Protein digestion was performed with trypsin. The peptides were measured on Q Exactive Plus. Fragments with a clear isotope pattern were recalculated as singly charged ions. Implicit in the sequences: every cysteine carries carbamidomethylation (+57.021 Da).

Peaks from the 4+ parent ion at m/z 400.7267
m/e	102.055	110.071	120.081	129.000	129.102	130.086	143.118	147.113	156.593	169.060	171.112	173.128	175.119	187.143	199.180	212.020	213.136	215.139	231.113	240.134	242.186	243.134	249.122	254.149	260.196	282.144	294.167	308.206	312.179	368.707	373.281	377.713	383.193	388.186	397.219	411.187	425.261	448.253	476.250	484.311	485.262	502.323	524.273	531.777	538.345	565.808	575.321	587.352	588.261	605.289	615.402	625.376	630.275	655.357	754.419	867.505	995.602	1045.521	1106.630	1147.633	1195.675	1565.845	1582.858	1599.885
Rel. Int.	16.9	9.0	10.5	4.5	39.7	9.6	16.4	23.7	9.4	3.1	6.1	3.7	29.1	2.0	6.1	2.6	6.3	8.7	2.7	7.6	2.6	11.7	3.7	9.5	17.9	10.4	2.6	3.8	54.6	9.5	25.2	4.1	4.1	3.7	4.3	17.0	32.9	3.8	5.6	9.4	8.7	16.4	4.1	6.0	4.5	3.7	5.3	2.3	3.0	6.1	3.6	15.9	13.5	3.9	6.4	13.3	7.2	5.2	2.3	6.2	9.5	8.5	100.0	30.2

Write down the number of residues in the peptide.
13 residues in total.

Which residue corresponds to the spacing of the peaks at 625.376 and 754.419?
Gap of 129.043 observed, consistent with residue mass 129.043 for glutamate (E).

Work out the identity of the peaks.
175.119 -> y1 +R; 312.179 -> y2 +H; 156.593 -> y2(2+); 425.261 -> y3 +L; 213.136 -> y3(2+); 538.345 -> y4 +L; 625.376 -> y5 +S; 754.419 -> y6 +E; 377.713 -> y6(2+); 867.505 -> y7 +L; 995.602 -> y8 +K; 1195.675 -> y10 +AE; 448.253 -> y11(3+) +F; 476.250 -> b4; 605.289 -> b5 +E; 531.777 -> b9(2+); 294.167 -> y2-H2O; 368.707 -> y6-H2O(2+); 1106.630 -> y9-H2O; 240.134 -> b2-H2O; 388.186 -> b3-NH3; 588.261 -> b5-NH3; 1045.521 -> b9-NH3; 1599.885 -> precursor; 102.055 -> E immonium; 110.071 -> H immonium; 120.081 -> F immonium

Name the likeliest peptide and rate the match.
{"KEFAEKLESLLHR": "almost certain, 99%"}

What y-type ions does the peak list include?
y1, y2, y3, y4, y5, y6, y7, y8, y10 and y11.

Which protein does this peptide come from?
Mitoguardin 2 (MIGA2, Q7L4E1), residues 231 to 243.